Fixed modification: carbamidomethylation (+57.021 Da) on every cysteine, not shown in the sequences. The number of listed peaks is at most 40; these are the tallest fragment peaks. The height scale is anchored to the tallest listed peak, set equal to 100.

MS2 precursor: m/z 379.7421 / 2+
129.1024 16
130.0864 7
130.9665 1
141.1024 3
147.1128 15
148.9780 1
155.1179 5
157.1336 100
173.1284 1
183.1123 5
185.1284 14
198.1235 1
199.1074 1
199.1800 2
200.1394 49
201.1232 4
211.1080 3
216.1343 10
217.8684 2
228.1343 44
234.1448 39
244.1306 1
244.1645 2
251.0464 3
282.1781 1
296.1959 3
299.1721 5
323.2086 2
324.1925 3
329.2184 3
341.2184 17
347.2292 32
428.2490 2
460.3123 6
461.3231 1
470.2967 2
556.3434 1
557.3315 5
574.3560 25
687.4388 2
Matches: {"AINILSK": "99%"}
Modified residues: none
Formula: C34H63N9O10
Theoretical neutral mass: 757.4698 Da
Share of listed intensity explained: 91%
Backbone bonds with an ion: 6 of 6
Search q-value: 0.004
Residues the ladder does not order: none
Annotation:
129.1024 y1-H2O
130.0864 y1-NH3
147.1128 y1
157.1336 a2
173.1284 int. LS-CO
183.1123 int. LS-H2O
185.1284 b2
200.1394 int. IN-CO
201.1232 int. LS
216.1343 y2-H2O
228.1343 int. IN
234.1448 y2
299.1721 b3
329.2184 y3-H2O
341.2184 int. INI
347.2292 y3
428.2490 int. NILS
460.3123 y4
556.3434 y5-H2O
557.3315 y5-NH3
574.3560 y5
687.4388 y6

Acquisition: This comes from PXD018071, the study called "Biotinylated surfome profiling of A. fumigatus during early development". The sample is from Aspergillus fumigatus CEA10. Recorded for this sample: strain: CEA10; extract: SDS buffer extract. Digestion enzyme: trypsin. The spectra were recorded on Q Exactive HF.